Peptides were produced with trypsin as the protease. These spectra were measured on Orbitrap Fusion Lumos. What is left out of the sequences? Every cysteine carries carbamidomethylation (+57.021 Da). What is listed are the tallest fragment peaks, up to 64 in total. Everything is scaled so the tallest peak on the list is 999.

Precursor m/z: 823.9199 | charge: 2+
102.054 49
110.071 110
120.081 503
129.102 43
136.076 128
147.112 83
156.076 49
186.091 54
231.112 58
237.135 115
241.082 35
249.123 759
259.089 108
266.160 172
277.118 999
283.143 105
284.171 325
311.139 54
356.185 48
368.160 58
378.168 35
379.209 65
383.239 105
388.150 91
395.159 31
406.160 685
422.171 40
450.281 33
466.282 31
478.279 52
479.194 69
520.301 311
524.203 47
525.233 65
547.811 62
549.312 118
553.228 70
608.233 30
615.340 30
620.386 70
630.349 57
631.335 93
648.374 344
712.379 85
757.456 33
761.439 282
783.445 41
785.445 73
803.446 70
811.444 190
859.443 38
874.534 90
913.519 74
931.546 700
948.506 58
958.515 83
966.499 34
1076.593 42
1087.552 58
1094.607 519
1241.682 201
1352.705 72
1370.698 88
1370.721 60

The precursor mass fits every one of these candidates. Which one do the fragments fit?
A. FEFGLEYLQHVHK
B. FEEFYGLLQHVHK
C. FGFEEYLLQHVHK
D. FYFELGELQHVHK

Result: B, FEEFYGLLQHVHK. Series b and y, matched ions: 7 for A, 15 for B, 6 for C and 6 for D.

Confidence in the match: confident
What each peak is:
147.112,y1
284.171,y2
383.239,y3
520.301,y4
761.439,y6
874.534,y7
931.546,y8
466.282,y8(2+)
1094.607,y9
547.811,y9(2+)
1241.682,y10
1370.721,y11
277.118,b2
406.160,b3
553.228,b4
129.102,y1-18
266.160,y2-18
631.335,y5-17
1352.705,y11-18
388.150,b3-18
249.123,a2
378.168,a3
525.233,a4
237.135,int. HV
283.143,int. FY-28
311.139,int. FY
368.160,int. FYG
379.209,int. LQH
478.279,int. LQHV
102.054,imm E
110.071,imm H
120.081,imm F
136.076,imm Y